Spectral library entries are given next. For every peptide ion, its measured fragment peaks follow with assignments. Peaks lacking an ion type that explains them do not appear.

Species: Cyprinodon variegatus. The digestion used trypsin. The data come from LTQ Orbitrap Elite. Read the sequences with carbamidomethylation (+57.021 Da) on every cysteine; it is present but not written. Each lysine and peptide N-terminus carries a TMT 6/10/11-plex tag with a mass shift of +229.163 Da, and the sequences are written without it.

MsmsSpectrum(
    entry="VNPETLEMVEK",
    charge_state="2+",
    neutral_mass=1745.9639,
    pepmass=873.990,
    ms2=[(230.170,1.00,"intact tag"),(301.244,0.20,"a1"),(329.238,0.17,"b1"),(376.276,0.21,"y1"),(415.287,0.05,"a2"),(443.282,0.23,"b2"),(505.317,0.07,"y2"),(604.383,0.04,"y3"),(669.375,0.08,"b4"),(735.426,0.05,"y4"),(770.422,0.09,"b5"),(864.461,0.05,"y5"),(977.557,0.05,"y6")]
)
Confidence: 0.99

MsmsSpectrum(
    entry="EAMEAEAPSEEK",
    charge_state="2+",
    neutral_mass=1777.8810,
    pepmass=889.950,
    ms2=[(230.170,1.00,"intact tag"),(331.217,0.13,"a1"),(359.213,0.24,"b1"),(376.275,0.31,"y1"),(402.255,0.11,"a2"),(430.249,0.26,"b2"),(505.318,0.16,"y2"),(533.295,0.04,"a3"),(561.290,0.16,"b3"),(662.337,0.14,"a4"),(690.332,0.33,"b4"),(761.371,0.26,"b5"),(818.446,0.35,"y5"),(961.448,0.12,"b7"),(1089.555,0.04,"y8")]
)
Confidence: 0.99

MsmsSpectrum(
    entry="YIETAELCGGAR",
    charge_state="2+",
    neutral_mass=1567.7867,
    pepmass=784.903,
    ms2=[(102.055,0.05,"imm. E"),(112.087,0.06,"imm. R-NH3"),(133.043,0.07,"imm. C(cam)"),(136.076,0.08,"imm. Y"),(158.093,0.12,"y1-NH3"),(175.119,0.31,"y1"),(229.130,0.07,"y2-NH3"),(230.170,1.00,"intact tag"),(275.082,0.11,"CGG internal"),(302.135,0.10,"ETA internal"),(343.173,0.09,"y4-NH3"),(360.201,0.07,"y4"),(365.239,0.22,"a1"),(393.234,0.40,"b1"),(415.221,0.04,"IETA internal"),(478.324,0.08,"a2"),(503.205,0.11,"y5-NH3"),(506.318,0.13,"b2"),(607.366,0.07,"a3"),(633.313,0.21,"y6"),(635.360,0.19,"b3"),(736.411,0.23,"b4"),(762.354,0.06,"y7"),(807.444,0.19,"b5"),(934.441,0.17,"y9"),(936.488,0.27,"b6"),(1063.481,0.23,"y10"),(1176.562,0.28,"y11"),(1568.795,0.43,"p")]
)
Confidence: 0.99

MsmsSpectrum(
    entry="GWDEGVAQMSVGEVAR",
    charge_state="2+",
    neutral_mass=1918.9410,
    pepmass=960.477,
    ms2=[(159.092,0.06,"imm. W"),(175.119,0.24,"y1"),(229.130,0.09,"y2-NH3"),(230.171,1.00,"intact tag"),(246.156,0.06,"y2"),(259.198,0.06,"a1"),(287.192,0.27,"b1"),(345.225,0.13,"y3"),(588.299,0.29,"b3"),(774.363,0.16,"b5"),(845.435,0.12,"a6"),(873.430,0.26,"b6"),(944.463,0.14,"b7"),(1072.526,0.15,"b8"),(1203.609,0.19,"y12"),(1332.650,0.26,"y13")]
)
Confidence: 0.99